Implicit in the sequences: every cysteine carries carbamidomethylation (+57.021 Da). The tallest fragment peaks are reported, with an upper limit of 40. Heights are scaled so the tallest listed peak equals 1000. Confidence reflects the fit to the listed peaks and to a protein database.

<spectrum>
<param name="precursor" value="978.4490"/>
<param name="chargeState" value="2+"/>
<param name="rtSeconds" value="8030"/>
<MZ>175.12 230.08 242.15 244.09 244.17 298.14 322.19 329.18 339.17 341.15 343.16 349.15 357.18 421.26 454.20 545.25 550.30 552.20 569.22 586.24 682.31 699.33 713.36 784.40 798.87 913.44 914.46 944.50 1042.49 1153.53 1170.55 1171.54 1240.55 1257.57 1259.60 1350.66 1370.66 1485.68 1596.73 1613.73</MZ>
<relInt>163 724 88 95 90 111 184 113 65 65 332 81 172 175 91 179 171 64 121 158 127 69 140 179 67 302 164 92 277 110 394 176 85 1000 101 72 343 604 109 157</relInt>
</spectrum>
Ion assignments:
  175.12 y1+ +R
  322.19 y2+ +F
  421.26 y3+ +V
  550.30 y4+ +E
  713.36 y5+ +Y
  784.40 y6+ +A
  913.44 y7+ +E
  1042.49 y8+ +E
  1170.55 y9+ +Q
  1257.57 y10+ +S
  1370.66 y11+ +L
  1485.68 y12+ +D
  1613.73 y13+ +Q
  230.08 b2+ +DN
  343.16 b3+ +L
  586.24 b5+ +QD
  699.33 b6+ +L
  1153.53 y9-NH3+
  1240.55 y10-NH3+
  1596.73 y13-NH3+
  798.87 y13-NH3++
  454.20 b4-NH3+
  569.22 b5-NH3+
  682.31 b6-NH3+
  242.15 internal LQ
  244.09 internal QD
  329.18 internal LSQ
  357.18 internal LQD
ID: DNLQDLSQEEAYEVFR
Assignment confidence: almost certain
Modified residues: none
Chemical formula: C84H126N22O32
Theoretical neutral mass: 1954.8908 Da
Precursor error: -3.8 ppm
Cleavages seen: 14 of 15
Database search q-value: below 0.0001
Species: Aquifex aeolicus
Precursor neutral mass: 1954.883 Da

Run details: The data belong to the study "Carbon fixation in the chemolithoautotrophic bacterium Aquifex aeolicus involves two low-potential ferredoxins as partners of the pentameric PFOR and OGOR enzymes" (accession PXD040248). Origin (species): Aquifex aeolicus. Sample details: strain: VF5; material: cells; medium: SME mineral medium with thiosulfate under H2/CO2; time: late exponential phase; extract: total protein extract (5% SDS), S-Trap digestion. Protein digestion was performed with trypsin. Tandem mass spectra were obtained on Q Exactive by means of HCD fragmentation.